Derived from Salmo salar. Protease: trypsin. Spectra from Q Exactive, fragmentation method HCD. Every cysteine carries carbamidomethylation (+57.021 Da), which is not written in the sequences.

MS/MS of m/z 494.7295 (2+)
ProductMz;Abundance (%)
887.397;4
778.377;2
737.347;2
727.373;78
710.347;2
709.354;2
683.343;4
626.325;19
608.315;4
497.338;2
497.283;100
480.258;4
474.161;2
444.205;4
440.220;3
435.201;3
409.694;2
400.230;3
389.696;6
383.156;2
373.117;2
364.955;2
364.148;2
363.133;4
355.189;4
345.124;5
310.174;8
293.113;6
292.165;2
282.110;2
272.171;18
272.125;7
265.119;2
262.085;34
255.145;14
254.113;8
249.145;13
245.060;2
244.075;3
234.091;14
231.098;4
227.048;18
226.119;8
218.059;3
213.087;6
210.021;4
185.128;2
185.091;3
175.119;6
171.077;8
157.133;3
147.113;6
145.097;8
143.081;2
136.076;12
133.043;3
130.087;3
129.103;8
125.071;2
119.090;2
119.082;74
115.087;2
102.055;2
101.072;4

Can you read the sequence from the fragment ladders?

The uncharged mass of the precursor at m/z 494.7295 (2+) is 987.444 Da.

y ladder, starting at 19.018 for water plus a proton, read from the C-terminus:
y1 175.119: +156.101 = R
y2 272.171: +97.052 = P
y3 400.230: +128.059 = Q
y4 497.283: +97.053 = P
y5 626.325: +129.042 = E
y6 727.373: +101.048 = T
y7 887.397: +160.024 = C(+57.02)
Difference between MH+ and the last y ion: 101.05 = T

b ladder (N-terminus first), start = proton (1.007):
b2 262.085: +261.078 = a gap (could be C(+57.02) + T, or M(+15.99) + N, in either order)
b3 363.133: +101.048 = T

Peptide match TCTEPQPR; calc. mass 987.444 Da.

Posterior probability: 99%
Annotated peaks: 101.07 is immonium Q, 102.06 is immonium E, 133.04 is immonium C(cam), 175.12 is y1, 213.09 is TE-18 internal, 226.12 is PQ internal, 231.10 is TE internal, 234.09 is a2, 244.08 is b2-18, 249.15 is y4^2, 255.15 is y2-17, 262.09 is b2, 272.17 is y2, 345.12 is b3-18, 363.13 is b3, 400.23 is y3, 435.20 is y7-18^2, 444.21 is y7^2, 474.16 is b4-18, 480.26 is y4-17, 497.28 is y4, 608.32 is y5-18, 626.33 is y5, 710.35 is y6-17, 727.37 is y6, 887.40 is y7